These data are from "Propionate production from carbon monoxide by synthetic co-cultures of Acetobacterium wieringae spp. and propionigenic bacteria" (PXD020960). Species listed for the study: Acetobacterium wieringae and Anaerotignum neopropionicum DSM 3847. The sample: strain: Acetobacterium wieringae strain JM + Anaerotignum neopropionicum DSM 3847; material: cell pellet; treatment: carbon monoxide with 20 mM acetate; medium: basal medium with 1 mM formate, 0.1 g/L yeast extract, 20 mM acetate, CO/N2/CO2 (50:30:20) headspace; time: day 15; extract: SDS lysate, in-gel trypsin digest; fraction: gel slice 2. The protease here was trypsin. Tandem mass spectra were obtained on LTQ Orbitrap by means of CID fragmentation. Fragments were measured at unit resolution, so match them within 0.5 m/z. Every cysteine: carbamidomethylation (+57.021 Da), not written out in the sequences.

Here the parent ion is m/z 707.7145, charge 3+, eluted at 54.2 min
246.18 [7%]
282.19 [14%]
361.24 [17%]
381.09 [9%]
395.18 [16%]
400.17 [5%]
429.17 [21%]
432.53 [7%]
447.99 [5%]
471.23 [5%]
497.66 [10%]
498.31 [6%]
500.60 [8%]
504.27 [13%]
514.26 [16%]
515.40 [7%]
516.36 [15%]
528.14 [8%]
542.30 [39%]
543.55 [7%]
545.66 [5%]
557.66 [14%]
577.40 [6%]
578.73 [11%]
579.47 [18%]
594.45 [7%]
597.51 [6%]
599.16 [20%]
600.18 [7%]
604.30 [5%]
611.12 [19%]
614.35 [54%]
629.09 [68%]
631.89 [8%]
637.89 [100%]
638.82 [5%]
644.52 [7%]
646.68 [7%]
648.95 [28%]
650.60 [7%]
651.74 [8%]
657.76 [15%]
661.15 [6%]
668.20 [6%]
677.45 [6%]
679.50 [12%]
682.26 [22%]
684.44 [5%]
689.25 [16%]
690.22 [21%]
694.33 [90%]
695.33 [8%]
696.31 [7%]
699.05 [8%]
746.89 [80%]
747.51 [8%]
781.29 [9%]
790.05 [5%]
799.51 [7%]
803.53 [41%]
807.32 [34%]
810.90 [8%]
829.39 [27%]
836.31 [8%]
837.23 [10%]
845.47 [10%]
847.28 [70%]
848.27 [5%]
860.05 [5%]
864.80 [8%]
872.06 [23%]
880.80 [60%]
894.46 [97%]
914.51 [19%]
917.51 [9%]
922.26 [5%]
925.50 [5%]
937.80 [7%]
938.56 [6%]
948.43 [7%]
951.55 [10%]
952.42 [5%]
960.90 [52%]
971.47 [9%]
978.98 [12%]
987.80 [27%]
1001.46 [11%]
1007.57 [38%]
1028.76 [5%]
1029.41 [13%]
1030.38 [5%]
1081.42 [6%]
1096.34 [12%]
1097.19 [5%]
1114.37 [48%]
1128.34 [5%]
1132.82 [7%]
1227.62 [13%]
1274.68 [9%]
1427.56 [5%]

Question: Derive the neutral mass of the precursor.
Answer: First m/z − 1.00728, then × 3: 2120.122 Da.

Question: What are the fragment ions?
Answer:
246.18	y2
361.24	y3
504.27	y9^2
516.36	b5
557.66	b11^2
579.47	y5
614.35	b12^2
629.09	b6 or y12-H2O^2
637.89	y12^2
648.95	b13-H2O^2
657.76	b13^2
682.26	b7-H2O
694.33	y6
695.33	y6+i
746.89	y14^2
803.53	y15^2
807.32	y7
829.39	b8-H2O
845.47	b16^2
847.28	b8
848.27	b8+i
860.05	y16^2
872.06	b17-H2O^2
880.80	b17^2
894.46	y8
917.51	y17^2
960.90	y18^2
978.98	b19-H2O^2
987.80	b19^2
1001.46	b10
1007.57	y9
1114.37	b11
1227.62	b12
1274.68	y12

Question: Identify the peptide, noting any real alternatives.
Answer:
  SISDLIAM[Oxidation]PGLISLDFADVK (prob. 0.99)

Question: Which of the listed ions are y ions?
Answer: y2, y3, y5, y6, y7, y8, y9, y12, y14, y15, y16, y17 and y18.

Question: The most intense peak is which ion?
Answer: Peak at m/z 637.89, assigned y12^2: the last 12 residues (PGLISLDFADVK), charge 2+.

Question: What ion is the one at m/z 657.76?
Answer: At m/z 657.76: b13^2, corresponding to the first 13 residues (SISDLIAMPGLIS), charge 2+.

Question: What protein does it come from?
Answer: Cell division protein FtsZ (ftsZ, A0A1F2PHG6, Acetobacterium wieringae), residues 196 to 215.